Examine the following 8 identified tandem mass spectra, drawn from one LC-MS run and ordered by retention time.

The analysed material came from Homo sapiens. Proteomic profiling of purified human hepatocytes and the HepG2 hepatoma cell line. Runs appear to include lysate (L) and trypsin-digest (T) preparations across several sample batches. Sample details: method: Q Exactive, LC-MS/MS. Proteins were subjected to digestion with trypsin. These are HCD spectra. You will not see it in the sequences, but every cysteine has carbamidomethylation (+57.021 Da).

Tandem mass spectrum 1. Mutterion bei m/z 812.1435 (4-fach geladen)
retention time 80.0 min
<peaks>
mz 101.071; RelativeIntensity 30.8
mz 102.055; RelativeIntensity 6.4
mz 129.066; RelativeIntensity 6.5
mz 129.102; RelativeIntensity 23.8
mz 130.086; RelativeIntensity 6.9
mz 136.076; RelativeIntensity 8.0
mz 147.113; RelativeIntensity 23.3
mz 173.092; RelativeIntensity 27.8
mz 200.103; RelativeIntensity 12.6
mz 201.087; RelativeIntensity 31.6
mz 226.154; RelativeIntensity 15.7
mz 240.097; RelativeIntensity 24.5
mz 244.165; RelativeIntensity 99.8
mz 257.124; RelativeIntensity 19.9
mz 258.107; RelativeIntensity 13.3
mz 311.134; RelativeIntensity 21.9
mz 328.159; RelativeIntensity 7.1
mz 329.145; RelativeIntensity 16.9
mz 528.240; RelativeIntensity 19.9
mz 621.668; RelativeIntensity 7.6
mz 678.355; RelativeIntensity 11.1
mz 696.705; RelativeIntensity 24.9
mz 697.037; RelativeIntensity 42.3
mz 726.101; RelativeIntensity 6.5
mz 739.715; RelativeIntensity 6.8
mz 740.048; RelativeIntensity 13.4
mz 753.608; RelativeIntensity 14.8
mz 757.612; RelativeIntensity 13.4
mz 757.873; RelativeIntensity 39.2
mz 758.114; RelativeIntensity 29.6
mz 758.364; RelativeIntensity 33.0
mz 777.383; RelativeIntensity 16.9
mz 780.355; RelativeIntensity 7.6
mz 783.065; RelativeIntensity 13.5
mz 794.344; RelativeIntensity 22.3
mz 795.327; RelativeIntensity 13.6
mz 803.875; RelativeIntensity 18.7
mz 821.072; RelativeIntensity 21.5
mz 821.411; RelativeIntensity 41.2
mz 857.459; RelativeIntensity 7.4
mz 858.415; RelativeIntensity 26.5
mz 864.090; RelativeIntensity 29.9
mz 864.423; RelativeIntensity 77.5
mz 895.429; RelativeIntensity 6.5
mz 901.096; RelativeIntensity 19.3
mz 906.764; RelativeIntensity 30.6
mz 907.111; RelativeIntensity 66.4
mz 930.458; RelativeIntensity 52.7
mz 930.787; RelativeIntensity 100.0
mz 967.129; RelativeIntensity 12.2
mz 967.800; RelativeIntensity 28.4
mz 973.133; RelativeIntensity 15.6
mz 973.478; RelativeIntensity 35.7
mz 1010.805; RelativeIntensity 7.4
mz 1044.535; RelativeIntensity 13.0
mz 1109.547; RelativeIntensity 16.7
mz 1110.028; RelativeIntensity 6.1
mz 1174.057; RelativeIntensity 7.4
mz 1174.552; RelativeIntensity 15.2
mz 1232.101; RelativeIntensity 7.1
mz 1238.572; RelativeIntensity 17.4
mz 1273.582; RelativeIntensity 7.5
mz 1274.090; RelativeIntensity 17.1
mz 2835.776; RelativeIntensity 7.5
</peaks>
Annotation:
- 101.071: Imm-Q
- 102.055: Imm-E
- 129.102: y_1-H2O+
- 130.086: y_1-NH3+
- 147.113: y_1+
- 173.092: a_2+
- 201.087: b_2+
- 226.154: y_2-H2O+
- 244.165: y_2+
- 311.134: b_3-H2O+
- 328.159: int QQA
- 329.145: b_3+
- 528.240: b_5+
- 696.705: y_19+++
- 697.037: y_19+++ isotope
- 739.715: y_20+++
- 740.048: y_20+++ isotope
- 821.072: y_22+++
- 821.411: y_22+++ isotope
- 864.090: y_23+++
- 864.423: y_23+++ isotope
- 906.764: y_24+++
- 930.458: y_25+++
- 930.787: y_25+++ isotope
- 973.133: y_26+++
- 1044.535: y_19++
Candidate: AEQQAQEDEEPEWRGGAVQPPRDGVLEPK
ID confidence: probable, 90%
Also possible: none found

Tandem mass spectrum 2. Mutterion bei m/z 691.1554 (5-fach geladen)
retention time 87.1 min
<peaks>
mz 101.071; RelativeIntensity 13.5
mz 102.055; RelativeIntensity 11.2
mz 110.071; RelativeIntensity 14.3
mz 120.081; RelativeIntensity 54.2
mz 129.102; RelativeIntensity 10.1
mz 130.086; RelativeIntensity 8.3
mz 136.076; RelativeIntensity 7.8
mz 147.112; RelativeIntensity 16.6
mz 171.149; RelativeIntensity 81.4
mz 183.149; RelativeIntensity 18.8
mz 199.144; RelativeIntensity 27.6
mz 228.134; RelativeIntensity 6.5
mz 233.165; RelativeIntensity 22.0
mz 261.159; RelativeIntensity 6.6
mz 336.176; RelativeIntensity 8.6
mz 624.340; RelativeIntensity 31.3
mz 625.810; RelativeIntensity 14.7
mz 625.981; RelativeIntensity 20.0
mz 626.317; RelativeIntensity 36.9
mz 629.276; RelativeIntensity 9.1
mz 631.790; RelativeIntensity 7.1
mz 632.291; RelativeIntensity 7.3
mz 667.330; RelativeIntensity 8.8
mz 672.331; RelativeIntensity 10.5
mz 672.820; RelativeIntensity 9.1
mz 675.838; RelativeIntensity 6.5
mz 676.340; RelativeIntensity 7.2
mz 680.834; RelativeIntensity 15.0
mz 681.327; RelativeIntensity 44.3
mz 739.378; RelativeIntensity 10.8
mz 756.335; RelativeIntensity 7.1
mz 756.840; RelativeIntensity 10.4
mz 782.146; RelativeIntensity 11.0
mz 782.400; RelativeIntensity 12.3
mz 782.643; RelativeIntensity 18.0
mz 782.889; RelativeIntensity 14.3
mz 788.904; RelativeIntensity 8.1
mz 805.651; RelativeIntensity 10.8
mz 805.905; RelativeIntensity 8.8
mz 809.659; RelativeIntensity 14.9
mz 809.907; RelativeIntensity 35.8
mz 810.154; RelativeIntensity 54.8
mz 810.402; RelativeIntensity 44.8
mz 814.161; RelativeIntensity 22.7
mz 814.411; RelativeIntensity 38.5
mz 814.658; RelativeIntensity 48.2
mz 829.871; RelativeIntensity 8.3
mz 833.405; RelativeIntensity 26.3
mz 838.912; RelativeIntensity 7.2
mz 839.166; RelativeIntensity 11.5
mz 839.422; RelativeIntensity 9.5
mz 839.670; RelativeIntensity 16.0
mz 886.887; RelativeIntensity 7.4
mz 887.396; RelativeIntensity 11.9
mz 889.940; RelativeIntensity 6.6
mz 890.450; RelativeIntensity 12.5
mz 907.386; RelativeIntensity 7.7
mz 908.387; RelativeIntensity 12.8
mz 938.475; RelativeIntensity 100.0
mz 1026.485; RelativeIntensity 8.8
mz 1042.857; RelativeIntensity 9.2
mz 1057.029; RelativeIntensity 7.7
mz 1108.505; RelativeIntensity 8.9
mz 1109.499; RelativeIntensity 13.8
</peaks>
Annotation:
- 101.071: Imm-Q
- 102.055: Imm-E
- 110.071: Imm-H
- 120.081: Imm-F
- 129.102: y_1-H2O+
- 130.086: y_1-NH3+
- 147.112: y_1+
- 171.149: a_2+
- 199.144: b_2+
- 624.340: y_10++
- 625.981: y_16+++
- 626.317: y_16+++ isotope
- 629.276: int PISSED
- 739.378: b_13++
- 756.335: b_7-NH3+
- 788.904: b_14++
- 833.405: y_14++
- 889.940: y_15++
- 938.475: y_16++
Candidate: VVQTDETARKPDHVPISSEDERNAIFQLEK
ID confidence: probable, 90%
Also possible: none found

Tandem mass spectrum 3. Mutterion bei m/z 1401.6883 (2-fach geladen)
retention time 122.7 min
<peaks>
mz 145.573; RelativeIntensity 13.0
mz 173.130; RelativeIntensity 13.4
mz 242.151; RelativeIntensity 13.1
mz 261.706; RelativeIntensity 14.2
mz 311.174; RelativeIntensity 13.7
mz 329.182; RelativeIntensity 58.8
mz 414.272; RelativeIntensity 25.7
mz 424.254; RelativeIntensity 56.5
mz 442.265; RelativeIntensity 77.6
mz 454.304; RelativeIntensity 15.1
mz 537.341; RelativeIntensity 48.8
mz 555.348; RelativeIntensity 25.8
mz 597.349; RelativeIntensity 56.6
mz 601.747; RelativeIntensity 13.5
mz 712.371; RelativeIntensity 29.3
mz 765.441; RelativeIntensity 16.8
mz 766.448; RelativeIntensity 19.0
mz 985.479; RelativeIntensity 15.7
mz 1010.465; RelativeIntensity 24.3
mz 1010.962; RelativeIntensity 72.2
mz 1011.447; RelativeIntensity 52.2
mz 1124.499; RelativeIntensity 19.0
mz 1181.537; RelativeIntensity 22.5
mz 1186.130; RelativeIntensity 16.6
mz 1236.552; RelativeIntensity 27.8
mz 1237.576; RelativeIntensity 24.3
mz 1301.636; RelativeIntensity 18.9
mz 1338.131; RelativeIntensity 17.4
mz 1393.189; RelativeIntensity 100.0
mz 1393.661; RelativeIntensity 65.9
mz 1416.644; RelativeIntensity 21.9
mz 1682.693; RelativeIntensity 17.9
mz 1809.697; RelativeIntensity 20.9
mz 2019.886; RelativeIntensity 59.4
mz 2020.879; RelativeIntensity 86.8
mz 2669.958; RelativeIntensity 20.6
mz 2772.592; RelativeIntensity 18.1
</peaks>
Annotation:
- 173.130: a_2+
- 242.151: int IQ
- 311.174: b_4-H2O+
- 329.182: b_4+
- 414.272: a_5+
- 424.254: b_5-H2O+
- 442.265: b_5+
- 537.341: b_6-H2O+
- 555.348: b_6+
- 597.349: y_4+
- 712.371: y_5+
- 765.441: b_8-H2O+
- 985.479: y_8+
- 1010.465: y_18++
- 1124.499: y_20++
- 1236.552: y_10+
- 1301.636: y_24++
- 1393.189: prec-NH3++
- 2019.886: y_18+
- 2020.879: y_18+ isotope
Candidate: TVAGIIVEPIQSEGGDNHASDDFFRK
ID confidence: probable, 90%
Also possible: none found

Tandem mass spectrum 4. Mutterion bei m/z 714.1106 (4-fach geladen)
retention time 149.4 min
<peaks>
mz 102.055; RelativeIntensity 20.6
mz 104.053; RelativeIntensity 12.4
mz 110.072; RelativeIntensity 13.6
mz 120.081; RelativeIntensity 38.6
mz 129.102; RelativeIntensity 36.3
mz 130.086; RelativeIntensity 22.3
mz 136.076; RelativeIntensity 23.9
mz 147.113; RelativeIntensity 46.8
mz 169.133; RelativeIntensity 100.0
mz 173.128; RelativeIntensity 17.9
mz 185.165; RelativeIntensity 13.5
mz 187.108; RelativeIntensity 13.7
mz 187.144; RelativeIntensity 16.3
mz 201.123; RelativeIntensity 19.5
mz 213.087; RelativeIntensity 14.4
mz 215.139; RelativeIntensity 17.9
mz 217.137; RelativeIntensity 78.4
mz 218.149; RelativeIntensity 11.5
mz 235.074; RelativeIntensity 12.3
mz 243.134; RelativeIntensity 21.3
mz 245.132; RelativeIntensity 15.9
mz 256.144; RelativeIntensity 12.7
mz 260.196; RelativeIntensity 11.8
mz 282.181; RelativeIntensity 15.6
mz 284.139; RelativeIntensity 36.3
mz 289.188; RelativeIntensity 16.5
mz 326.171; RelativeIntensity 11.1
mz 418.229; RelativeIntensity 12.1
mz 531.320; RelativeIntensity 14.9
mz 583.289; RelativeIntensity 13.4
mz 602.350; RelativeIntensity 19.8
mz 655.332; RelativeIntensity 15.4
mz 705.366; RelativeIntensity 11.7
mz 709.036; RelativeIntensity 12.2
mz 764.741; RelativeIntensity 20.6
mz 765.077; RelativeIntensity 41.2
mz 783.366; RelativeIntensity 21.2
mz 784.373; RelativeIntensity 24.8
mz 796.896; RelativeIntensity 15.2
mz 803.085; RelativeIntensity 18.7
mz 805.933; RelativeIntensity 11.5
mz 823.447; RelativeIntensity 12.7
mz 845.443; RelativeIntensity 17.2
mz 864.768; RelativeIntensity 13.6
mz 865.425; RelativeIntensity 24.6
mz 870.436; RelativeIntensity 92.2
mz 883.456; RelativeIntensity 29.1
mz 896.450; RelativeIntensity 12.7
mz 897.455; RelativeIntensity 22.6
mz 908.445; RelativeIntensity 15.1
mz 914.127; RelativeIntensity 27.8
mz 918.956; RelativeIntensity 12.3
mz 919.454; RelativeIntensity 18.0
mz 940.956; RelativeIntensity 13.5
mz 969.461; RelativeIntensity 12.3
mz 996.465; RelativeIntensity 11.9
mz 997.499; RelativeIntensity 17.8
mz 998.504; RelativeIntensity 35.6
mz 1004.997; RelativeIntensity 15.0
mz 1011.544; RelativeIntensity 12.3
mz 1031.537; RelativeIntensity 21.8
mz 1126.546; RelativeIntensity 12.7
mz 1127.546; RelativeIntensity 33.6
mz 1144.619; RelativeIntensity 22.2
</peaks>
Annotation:
- 102.055: Imm-E
- 104.053: Imm-M
- 120.081: Imm-F
- 129.102: y_1-H2O+
- 130.086: y_1-NH3+
- 147.113: y_1+
- 201.123: y_2-NH3+
- 217.137: a_2+
- 218.149: y_2+
- 245.132: b_2+
- 289.188: y_3+
- 418.229: y_4+
- 531.320: y_5+
- 602.350: y_6+
- 764.741: y_21+++
- 765.077: y_21+++ isotope
- 803.085: y_22+++
- 845.443: y_8+
- 870.436: y_24+++
- 914.127: y_25+++
- 918.956: b_16++
- 919.454: b_16++ isotope
- 1004.997: b_18++
- 1126.546: b_20++
Candidate: LMSDN[+0.9840]GVRVQRFFVADTANEALEAAK
ID confidence: probable, 90%
Also possible: LMSDNGVRVQ[+0.9840]RFFVADTANEALEAAK, outside chance, 10%
Likely interfering peptide: VSIETIEAGFMTK (2+, m/z 713.37): b_2+ 187.108, y_5+ 583.289, y_7+ 783.366, y_8+ 896.450, y_9+ 997.499

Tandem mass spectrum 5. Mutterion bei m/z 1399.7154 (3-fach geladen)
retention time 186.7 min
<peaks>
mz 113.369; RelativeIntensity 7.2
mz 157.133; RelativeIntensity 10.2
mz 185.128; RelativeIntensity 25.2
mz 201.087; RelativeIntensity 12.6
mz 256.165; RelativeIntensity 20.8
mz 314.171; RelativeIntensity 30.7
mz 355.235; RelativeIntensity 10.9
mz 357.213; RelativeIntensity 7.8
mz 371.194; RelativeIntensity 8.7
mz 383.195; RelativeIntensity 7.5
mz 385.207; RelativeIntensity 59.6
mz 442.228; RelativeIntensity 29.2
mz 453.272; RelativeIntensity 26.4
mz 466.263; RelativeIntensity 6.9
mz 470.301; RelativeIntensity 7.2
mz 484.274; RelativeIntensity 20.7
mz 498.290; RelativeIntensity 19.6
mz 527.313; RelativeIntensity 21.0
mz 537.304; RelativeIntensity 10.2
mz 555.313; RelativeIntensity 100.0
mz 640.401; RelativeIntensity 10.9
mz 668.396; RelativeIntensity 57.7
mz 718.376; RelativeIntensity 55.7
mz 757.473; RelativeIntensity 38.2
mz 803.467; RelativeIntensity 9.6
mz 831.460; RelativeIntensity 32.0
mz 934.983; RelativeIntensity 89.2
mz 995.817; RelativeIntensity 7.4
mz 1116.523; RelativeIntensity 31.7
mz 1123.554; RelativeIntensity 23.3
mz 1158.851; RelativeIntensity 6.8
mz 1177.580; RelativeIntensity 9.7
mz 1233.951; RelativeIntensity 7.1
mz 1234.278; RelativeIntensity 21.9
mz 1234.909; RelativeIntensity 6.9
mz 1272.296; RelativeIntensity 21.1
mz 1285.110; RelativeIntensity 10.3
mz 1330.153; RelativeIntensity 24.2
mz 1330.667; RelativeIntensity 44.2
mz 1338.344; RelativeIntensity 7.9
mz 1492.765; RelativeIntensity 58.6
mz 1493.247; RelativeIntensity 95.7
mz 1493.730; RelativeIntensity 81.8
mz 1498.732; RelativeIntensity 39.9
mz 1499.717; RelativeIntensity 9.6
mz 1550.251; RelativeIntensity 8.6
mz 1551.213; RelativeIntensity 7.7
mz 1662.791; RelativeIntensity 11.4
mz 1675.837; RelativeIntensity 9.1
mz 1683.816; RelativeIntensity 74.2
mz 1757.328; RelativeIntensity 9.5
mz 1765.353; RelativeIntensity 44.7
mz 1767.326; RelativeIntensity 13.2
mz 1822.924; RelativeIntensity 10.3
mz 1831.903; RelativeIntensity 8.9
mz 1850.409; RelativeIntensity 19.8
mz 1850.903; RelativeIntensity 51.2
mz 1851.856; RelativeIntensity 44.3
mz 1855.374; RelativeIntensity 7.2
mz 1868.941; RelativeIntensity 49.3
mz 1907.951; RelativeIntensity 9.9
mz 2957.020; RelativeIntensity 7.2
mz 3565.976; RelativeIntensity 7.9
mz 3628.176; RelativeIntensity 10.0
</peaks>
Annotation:
- 157.133: a_2+
- 185.128: b_2+
- 201.087: int AE
- 256.165: b_3+
- 314.171: int IAE
- 357.213: y_3-NH3+
- 371.194: int AELG
- 385.207: b_4+
- 498.290: b_5+
- 527.313: a_6+
- 537.304: b_6-H2O+
- 555.313: b_6+
- 640.401: a_7+
- 668.396: b_7+
- 757.473: y_7+
- 803.467: a_8+
- 831.460: b_8+
- 934.983: y_17++
- 1330.153: y_24++
- 1338.344: y_37+++
- 1492.765: y_27++
- 1550.251: y_28++
- 1683.816: y_31++
- 1765.353: y_32++
- 1850.409: y_34++
- 1850.903: y_34++ isotope
- 1868.941: y_17+
Candidate: AIAELGIYPAVDPLDSTSRIMDPNIVGSEHYDVARGVQK
ID confidence: probable, 90%
Also possible: none found

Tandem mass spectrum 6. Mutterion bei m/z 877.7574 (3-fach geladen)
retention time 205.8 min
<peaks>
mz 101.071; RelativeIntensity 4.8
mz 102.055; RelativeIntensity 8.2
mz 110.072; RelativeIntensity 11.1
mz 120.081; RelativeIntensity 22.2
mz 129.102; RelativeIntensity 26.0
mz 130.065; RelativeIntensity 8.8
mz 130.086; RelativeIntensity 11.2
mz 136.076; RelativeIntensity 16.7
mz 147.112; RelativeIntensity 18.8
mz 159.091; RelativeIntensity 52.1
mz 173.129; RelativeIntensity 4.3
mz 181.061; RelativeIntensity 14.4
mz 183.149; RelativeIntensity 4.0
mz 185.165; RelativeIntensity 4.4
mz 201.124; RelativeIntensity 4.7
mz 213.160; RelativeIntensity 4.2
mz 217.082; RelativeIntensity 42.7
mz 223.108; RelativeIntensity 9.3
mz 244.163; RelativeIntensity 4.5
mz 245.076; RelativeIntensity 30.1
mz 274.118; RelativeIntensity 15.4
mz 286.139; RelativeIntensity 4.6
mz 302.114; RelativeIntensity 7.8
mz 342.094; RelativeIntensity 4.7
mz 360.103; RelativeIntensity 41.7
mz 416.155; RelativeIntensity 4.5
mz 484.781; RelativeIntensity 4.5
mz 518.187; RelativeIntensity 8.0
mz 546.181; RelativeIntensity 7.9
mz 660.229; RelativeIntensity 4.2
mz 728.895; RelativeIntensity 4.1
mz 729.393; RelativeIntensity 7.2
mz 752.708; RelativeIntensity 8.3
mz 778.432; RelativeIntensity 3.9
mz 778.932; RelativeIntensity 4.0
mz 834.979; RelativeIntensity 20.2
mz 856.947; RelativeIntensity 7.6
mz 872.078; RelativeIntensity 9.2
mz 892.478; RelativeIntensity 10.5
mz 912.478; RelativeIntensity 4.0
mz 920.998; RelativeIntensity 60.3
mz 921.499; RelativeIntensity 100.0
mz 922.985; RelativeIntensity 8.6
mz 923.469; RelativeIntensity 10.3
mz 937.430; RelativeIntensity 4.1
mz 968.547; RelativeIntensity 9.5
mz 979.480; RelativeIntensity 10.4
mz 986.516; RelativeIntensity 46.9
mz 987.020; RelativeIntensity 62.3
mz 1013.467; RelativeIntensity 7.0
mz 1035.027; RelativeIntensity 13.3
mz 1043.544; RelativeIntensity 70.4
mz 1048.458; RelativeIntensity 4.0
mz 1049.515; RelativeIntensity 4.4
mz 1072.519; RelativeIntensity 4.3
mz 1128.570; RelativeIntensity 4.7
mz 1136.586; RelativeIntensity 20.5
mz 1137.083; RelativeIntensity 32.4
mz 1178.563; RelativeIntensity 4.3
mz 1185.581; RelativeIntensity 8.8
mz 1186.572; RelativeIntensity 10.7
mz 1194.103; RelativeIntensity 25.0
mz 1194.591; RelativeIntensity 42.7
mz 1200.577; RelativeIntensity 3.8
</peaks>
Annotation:
- 102.055: Imm-E
- 129.102: y_1-H2O+
- 130.086: y_1-NH3+
- 136.076: Imm-Y
- 147.112: y_1+
- 159.091: Imm-W
- 185.165: int IV-CO
- 213.160: int IV
- 217.082: a_2+
- 245.076: b_2+
- 274.118: int DW-CO
- 286.139: int GDI
- 302.114: int DW
- 342.094: b_3-H2O+
- 360.103: b_3+
- 416.155: int DWN
- 518.187: a_4+
- 546.181: b_4+
- 660.229: b_5+
- 728.895: y_11++
- 729.393: y_11++ isotope
- 778.432: y_12++
- 778.932: y_12++ isotope
- 834.979: y_13++
- 872.078: prec-NH3+++
- 892.478: y_14++
- 912.478: y_15-NH3++
- 920.998: y_15++
- 921.499: y_15++ isotope
- 986.516: y_16++
- 987.020: y_16++ isotope
- 1035.027: y_17-NH3++
- 1043.544: y_17++
- 1136.586: y_18++
- 1137.083: y_18++ isotope
- 1178.563: b_19++
- 1185.581: y_19-NH3++
- 1194.103: y_19++
Candidate: DEDWNMGDIVYTLTNRRYLEK
ID confidence: secure, 99%
Also possible: none found

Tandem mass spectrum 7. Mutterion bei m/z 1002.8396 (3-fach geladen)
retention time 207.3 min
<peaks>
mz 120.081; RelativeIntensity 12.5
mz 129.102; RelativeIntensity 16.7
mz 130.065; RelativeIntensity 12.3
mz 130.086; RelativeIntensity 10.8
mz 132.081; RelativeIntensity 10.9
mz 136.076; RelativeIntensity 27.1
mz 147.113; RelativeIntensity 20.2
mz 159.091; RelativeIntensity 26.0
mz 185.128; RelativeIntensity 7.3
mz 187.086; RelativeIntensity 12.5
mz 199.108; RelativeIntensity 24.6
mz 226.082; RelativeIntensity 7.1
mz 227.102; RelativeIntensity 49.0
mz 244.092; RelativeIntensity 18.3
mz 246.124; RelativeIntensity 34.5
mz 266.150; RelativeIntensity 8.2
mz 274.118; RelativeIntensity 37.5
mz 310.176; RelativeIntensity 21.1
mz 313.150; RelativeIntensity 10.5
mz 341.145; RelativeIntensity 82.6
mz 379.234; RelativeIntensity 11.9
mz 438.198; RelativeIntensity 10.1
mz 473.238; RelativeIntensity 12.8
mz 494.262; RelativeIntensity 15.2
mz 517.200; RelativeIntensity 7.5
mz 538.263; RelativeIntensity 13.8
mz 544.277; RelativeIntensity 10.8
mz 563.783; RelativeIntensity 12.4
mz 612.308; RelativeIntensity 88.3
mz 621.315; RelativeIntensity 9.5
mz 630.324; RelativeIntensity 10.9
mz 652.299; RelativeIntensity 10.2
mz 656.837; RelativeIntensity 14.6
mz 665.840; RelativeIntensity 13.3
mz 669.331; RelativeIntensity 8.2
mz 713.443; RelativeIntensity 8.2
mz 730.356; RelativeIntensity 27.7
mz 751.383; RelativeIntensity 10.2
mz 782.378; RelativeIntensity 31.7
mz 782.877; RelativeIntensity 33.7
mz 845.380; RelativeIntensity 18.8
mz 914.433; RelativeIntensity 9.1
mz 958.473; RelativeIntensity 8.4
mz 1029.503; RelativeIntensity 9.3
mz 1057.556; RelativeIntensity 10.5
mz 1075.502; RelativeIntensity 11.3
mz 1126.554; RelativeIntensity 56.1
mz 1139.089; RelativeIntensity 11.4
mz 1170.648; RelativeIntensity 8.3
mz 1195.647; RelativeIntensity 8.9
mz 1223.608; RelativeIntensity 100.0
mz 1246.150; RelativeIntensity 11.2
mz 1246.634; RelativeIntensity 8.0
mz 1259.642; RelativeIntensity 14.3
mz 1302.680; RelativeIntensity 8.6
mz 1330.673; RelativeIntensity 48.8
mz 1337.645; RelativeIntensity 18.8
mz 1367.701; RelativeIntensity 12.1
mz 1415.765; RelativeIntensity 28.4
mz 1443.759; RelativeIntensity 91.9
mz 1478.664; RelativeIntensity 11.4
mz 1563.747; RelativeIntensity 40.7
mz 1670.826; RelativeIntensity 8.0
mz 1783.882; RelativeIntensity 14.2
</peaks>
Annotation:
- 129.102: y_1-H2O+
- 130.086: y_1-NH3+
- 136.076: Imm-Y
- 147.113: y_1+
- 159.091: Imm-W
- 185.128: int LA
- 199.108: int PE-CO
- 226.082: int NE-H2O
- 227.102: int PE
- 244.092: int NE
- 246.124: a_2+
- 266.150: int PPA
- 274.118: b_2+
- 310.176: y_2+
- 341.145: int PEN
- 379.234: int PPAI
- 438.198: int PENP
- 473.238: y_3+
- 494.262: int PPAID
- 517.200: b_4+
- 538.263: b_9++
- 544.277: y_4+
- 563.783: y_9++
- 612.308: y_10++
- 621.315: b_11-H2O++
- 630.324: b_11++
- 656.837: b_12-H2O++
- 665.840: b_12++
- 669.331: y_11++
- 730.356: y_5+
- 782.378: y_13++
- 782.877: y_13++ isotope
- 845.380: y_6+
- 958.473: y_7+
- 1029.503: y_8+
- 1126.554: y_9+
- 1139.089: b_21++
- 1223.608: y_10+
- 1259.642: b_11+
- 1302.680: a_12+
- 1330.673: b_12+
- 1337.645: y_11+
- 1415.765: a_13+
- 1443.759: b_13+
- 1563.747: y_13+
- 1783.882: b_16+
Candidate: SWNETLTSRLAALPENPPAIDWAYYK
ID confidence: secure, 99%
Also possible: none found

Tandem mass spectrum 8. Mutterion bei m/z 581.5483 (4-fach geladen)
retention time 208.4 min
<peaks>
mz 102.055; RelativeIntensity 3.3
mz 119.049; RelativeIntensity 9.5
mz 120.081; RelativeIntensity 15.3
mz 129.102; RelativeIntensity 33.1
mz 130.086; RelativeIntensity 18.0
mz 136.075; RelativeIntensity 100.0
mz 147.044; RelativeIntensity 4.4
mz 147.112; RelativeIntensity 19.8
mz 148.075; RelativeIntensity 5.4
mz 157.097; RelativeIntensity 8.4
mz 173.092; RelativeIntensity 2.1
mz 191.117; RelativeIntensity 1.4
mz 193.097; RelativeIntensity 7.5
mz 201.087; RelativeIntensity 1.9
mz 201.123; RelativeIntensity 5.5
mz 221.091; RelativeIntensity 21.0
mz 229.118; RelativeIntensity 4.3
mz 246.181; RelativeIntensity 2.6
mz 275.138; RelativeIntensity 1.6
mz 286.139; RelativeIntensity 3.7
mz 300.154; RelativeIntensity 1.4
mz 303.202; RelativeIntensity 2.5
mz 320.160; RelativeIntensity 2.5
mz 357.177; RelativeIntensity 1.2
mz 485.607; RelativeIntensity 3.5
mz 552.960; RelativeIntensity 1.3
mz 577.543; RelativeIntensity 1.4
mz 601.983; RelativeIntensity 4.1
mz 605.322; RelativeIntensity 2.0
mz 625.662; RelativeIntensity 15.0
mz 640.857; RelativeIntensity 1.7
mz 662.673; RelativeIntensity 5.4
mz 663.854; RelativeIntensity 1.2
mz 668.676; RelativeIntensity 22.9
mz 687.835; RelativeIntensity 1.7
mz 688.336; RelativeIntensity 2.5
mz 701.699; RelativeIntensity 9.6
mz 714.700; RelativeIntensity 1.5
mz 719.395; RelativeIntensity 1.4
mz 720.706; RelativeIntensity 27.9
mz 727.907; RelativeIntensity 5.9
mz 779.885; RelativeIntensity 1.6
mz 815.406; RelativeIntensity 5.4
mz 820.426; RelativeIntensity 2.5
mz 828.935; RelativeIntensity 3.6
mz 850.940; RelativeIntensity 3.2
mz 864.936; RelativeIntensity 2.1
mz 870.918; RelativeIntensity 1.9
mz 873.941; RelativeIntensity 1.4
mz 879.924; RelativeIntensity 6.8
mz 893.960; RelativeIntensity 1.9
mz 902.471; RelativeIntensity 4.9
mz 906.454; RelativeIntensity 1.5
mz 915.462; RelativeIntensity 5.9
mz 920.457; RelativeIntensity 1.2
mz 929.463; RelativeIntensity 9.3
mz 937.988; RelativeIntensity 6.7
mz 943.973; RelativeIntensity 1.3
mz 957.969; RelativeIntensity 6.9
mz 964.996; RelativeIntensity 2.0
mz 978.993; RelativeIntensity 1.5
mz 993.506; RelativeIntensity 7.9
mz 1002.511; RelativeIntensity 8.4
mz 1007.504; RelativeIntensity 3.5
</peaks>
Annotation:
- 102.055: Imm-E
- 120.081: Imm-F
- 129.102: y_1-H2O+
- 130.086: y_1-NH3+
- 136.075: Imm-Y
- 147.112: y_1+
- 157.097: int GV
- 173.092: int EA-CO
- 193.097: a_2+
- 201.087: int EA
- 201.123: int SL
- 221.091: b_2+
- 229.118: int VE
- 246.181: y_2+
- 286.139: int GVE
- 300.154: int VEA
- 303.202: y_3+
- 320.160: b_3+
- 357.177: int GVEA
- 485.607: y_12+++
- 552.960: y_14+++
- 601.983: y_15+++
- 625.662: y_16+++
- 668.676: y_17+++
- 701.699: y_18+++
- 719.395: y_12-NH3++
- 720.706: y_19+++
- 727.907: y_12++
- 820.426: y_14-NH3++
- 828.935: y_14++
- 893.960: y_15-NH3++
- 902.471: y_15++
- 937.988: y_16++
- 993.506: y_17-H2O++
- 1002.511: y_17++
Candidate: YGVEAFSDSLRRELSYFGVK
ID confidence: secure, 99%
Also possible: none found